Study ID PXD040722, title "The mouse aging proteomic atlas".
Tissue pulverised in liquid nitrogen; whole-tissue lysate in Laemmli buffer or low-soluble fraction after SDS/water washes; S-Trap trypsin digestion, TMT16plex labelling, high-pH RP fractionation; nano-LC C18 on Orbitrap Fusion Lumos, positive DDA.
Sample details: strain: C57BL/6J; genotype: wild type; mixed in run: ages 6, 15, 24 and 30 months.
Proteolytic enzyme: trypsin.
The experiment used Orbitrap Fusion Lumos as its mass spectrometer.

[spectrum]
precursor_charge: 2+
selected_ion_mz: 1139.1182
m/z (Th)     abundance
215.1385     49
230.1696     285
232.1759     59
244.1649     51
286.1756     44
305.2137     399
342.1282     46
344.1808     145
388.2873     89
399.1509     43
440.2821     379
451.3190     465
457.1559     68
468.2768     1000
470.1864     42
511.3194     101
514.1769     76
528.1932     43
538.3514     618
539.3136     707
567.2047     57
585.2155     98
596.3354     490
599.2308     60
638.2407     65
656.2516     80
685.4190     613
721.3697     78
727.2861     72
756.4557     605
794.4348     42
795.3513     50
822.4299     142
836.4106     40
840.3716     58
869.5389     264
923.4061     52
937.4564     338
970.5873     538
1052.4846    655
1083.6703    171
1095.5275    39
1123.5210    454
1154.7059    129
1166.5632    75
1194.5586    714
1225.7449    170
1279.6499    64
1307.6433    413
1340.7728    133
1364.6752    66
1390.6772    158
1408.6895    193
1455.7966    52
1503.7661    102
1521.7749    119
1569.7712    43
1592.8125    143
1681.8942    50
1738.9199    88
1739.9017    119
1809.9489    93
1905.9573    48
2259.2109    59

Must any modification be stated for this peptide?
Yes: a TMTpro tag on the N-terminus and a TMTpro tag on K16.

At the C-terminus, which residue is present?
Lysine, i.e. K.

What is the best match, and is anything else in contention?
1. (tmtpro)-YAGPEDDAAITLAFSK(tmtpro) (0.99)

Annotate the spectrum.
{"b1": 468.28, "b9": 1194.56, "b2": 539.31, "b7": 1052.48, "y2": 538.35, "y3": 685.42, "y4": 756.46, "y6": 970.59, "b3": 596.34, "y1": 451.32, "b8": 1123.52, "b10": 1307.64, "tag ion": 305.21, "a1": 440.28, "b6": 937.46, "y5": 869.54, "b11": 1408.69, "y7": 1083.67, "y9": 1225.74, "b11-H2O": 1390.68, "b13": 1592.81, "b5": 822.43, "y10": 1340.77, "y8": 1154.71, "b12": 1521.77, "b12-H2O": 1503.77, "a2": 511.32, "y15": 1809.95, "y14": 1738.92, "a9": 1166.56, "internal-PEDD": 457.16, "a10": 1279.65, "internal-PEDDAA": 599.23, "y11": 1455.80, "y13": 1681.89, "internal-IT": 215.14, "internal-PED": 342.13, "internal-AIT": 286.18, "internal-PEDDA": 528.19, "internal-GPED": 399.15, "a5": 794.43, "a8": 1095.53}

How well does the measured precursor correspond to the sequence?
The calculated m/z equals 1139.1166; accordingly, the error equals +1.4 ppm.

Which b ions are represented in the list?
b1, b2, b3, b5, b6, b7, b8, b9, b10, b11, b12 and b13.